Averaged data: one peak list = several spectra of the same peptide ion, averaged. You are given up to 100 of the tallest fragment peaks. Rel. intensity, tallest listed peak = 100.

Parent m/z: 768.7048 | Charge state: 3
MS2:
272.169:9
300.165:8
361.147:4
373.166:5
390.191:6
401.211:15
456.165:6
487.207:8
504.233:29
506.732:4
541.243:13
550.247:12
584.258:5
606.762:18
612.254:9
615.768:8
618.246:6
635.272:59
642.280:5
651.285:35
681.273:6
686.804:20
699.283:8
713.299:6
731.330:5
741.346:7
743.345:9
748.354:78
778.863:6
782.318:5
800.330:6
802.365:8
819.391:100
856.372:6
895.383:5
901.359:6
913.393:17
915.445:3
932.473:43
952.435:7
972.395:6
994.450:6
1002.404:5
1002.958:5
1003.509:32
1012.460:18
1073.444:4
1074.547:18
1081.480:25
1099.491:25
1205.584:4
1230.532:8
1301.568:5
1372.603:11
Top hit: WLTPNEDGVSMAALALMNQDK
Confidence: 99%
Modified residues: none; Elemental formula: C99H158N26O33S2; Matched intensity: 76%; Backbone bonds with an ion: 15 of 20; Source protein: Caffeic acid 3-O-methyltransferase (COMT, Q06509); Residues: 115-135; Residues the ladder does not order: W1-L2, P4-E6, Q19-K21
Identified fragments:
272.169 a2
300.165 b2
361.147 internal-SMAA
373.166 y3-NH3
390.191 y3
401.211 b3
456.165 internal-PNED
487.207 y4-NH3
504.233 y4
612.254 internal-PNEDGV
618.246 y5-NH3
635.272 y5
731.330 y6-NH3
741.346 b6
748.354 y6
802.365 y7-NH3
819.391 y7
856.372 b7
895.383 b8-H2O
913.393 b8
915.445 y8-NH3
932.473 y8
952.435 y18++
994.450 b9-H2O
1002.958 y19++
1003.509 y9
1012.460 b9
1074.547 y10
1081.480 b10-H2O
1099.491 b10
1205.584 y11
1230.532 b11
1301.568 b12
1372.603 b13

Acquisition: The biological source of the sample is Zea mays. Fragmentation method: CID.